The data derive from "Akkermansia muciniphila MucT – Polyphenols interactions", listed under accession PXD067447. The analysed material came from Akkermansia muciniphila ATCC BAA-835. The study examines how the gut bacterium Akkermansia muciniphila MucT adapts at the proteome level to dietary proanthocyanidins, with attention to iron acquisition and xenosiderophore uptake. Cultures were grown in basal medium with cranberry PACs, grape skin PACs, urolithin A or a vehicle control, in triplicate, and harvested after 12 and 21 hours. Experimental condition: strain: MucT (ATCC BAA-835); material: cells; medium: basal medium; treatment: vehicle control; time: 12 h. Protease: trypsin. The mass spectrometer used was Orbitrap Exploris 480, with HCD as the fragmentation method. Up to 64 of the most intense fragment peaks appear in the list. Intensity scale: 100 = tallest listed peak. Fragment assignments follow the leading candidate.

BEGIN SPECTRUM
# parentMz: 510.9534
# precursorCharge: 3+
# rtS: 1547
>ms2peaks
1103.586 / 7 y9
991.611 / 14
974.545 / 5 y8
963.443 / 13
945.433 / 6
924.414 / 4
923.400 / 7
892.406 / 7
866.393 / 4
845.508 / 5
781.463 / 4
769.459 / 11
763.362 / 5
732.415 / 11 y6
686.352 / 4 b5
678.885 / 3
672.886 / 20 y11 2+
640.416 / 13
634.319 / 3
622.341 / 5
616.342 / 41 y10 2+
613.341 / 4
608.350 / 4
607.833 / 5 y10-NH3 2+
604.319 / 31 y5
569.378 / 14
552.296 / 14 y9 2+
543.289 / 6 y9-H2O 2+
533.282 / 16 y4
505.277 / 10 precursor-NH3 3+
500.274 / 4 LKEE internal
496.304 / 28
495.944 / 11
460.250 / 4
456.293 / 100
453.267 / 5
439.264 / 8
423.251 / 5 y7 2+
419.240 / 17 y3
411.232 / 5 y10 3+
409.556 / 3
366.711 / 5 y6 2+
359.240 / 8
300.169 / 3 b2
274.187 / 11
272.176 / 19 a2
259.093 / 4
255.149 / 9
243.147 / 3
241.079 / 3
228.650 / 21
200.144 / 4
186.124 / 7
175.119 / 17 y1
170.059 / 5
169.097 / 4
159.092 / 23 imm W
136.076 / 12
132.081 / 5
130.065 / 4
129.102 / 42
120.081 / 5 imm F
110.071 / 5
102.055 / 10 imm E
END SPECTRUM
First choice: WLKEELKANPFR, probability 0.99
Matched intensity: 40%; Cleavages seen: 10 of 11; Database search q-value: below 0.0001; Protein's organism: Akkermansia muciniphila; Precursor neutral mass: 1529.838 Da; Stretches of unproven order: P10-F11